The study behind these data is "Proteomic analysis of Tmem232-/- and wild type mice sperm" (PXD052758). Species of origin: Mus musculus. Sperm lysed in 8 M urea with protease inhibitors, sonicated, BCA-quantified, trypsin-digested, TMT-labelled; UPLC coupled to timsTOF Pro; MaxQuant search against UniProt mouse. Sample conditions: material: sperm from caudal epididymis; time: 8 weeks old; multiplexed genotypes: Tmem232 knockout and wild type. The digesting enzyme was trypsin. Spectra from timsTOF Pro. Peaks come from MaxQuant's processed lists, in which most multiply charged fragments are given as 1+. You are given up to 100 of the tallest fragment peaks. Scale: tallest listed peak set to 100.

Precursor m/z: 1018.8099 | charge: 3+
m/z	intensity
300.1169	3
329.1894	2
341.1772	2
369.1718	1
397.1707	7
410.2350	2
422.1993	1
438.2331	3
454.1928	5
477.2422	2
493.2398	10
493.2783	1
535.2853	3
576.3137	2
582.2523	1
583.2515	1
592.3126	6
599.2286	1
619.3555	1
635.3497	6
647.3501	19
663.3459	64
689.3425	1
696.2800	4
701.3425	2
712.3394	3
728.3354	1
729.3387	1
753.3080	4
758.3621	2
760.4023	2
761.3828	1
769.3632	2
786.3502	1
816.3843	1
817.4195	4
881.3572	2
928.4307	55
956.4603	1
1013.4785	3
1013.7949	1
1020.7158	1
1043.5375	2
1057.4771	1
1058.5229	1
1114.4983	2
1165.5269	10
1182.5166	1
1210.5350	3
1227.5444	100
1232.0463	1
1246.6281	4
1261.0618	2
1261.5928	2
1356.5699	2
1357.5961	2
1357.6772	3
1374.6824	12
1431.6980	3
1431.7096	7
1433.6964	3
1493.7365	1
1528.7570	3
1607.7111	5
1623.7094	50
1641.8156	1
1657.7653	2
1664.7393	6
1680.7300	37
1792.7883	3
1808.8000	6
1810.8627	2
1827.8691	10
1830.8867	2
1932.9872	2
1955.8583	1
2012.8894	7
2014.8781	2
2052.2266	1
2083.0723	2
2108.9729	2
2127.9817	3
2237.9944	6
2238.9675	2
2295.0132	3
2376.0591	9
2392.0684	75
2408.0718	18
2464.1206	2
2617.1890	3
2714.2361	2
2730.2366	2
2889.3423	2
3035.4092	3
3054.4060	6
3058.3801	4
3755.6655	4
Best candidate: GLP(+15.99)GPPGAPGPQGFQGPP(+15.99)GEP(+15.99)GEP(+15.99)GGSGPMGPR
P(correct): 0.70
Precursor neutral mass: 3053.408 Da
Peak identities: y(13) 1227.5444, y(25) 2392.0684, b(8) 663.3459, y(10) 928.4307, y(17) 1623.7094, y(18) 1680.7300, b(15) 1374.6824, internal P(+15.99)GPPGA 493.2398, b(20) 1827.8691, internal PP(+15.99)GE 397.1707, y(21) 2012.8894, y(19) 1808.8000, precursor 3054.4060, b(7) 592.3126, a(8) 635.3497, y(23) 2237.9944, b(10) 817.4195, b(14) 1246.6281, y(28) 2617.1890, b(17) 1528.7570, b(16) 1431.6980, y(24) 2295.0132, internal P(+15.99)GE 300.1169, b(5) 438.2331, b(6) 535.2853, b(4) 341.1772, y(8) 758.3621, b(9) 760.4023, y(7) 701.3425, y(3) 329.1894, y(12) 1114.4983, y(14) 1356.5699, b(20)-NH3 1810.8627, y(29) 2714.2361, b(23)-H2O 2108.9729, y(20) 1955.8583, y(11) 1057.4771, internal P(+15.99)GEP(+15.99)GE 599.2286, b(18) 1641.8156, y(26)++ 1232.0463